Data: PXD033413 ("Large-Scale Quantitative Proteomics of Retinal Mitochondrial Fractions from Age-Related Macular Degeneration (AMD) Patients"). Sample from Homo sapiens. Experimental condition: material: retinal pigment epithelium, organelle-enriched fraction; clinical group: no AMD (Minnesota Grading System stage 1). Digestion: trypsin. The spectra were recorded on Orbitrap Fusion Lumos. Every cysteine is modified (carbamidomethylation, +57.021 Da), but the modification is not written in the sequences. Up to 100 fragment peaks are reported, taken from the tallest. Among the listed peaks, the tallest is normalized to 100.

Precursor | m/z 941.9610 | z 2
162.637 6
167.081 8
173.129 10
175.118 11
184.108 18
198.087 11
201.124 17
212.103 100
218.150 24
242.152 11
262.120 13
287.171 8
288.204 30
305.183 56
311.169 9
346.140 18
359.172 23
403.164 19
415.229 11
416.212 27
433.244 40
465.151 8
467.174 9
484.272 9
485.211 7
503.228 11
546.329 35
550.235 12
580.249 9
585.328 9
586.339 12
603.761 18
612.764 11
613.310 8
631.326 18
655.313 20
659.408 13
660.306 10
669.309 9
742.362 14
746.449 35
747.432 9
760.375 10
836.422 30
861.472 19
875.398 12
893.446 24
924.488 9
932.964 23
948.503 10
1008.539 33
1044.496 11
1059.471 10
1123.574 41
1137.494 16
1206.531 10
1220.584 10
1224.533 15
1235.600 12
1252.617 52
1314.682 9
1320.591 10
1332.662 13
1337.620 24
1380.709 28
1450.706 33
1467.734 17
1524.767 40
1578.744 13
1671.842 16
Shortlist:
  PNFGSKEDFDSLLQSAK | high
Modified residues: none
Molecular formula: C83H127N21O29
Calculated mass: 1881.9109 Da
Bonds covered: 15 of 16
Observed mass: 1881.907 Da
Specificity: one end was not made by the enzyme
Order not fixed by the main ion series: A16-K17
Peak assignments: 218.15 -> y2, 305.18 -> y3, 433.24 -> y4, 546.33 -> y5, 659.41 -> y6, 746.45 -> y7, 861.47 -> y8, 1008.54 -> y9, 1123.57 -> y10, 1252.62 -> y11, 1380.71 -> y12, 1467.73 -> y13, 1524.77 -> y14, 1671.84 -> y15, 836.42 -> y15^2, 893.45 -> y16^2, 212.10 -> b2, 359.17 -> b3, 503.23 -> b5, 631.33 -> b6, 760.38 -> b7, 875.40 -> b8, 1137.49 -> b10, 1224.53 -> b11, 612.76 -> b11^2, 1337.62 -> b12, 669.31 -> b12^2, 1450.71 -> b13, 1578.74 -> b14, 201.12 -> y2-NH3, 287.17 -> y3-H2O, 415.23 -> y4-H2O, 416.21 -> y4-NH3, 1235.60 -> y11-NH3, 485.21 -> b5-H2O, 613.31 -> b6-H2O, 742.36 -> b7-H2O, 1206.53 -> b11-H2O, 603.76 -> b11-H2O^2, 1320.59 -> b12-NH3, 660.31 -> b12-H2O^2, 184.11 -> a2, 932.96 -> precursor-H2O^2, 242.15 -> internal LQ, 262.12 -> internal NF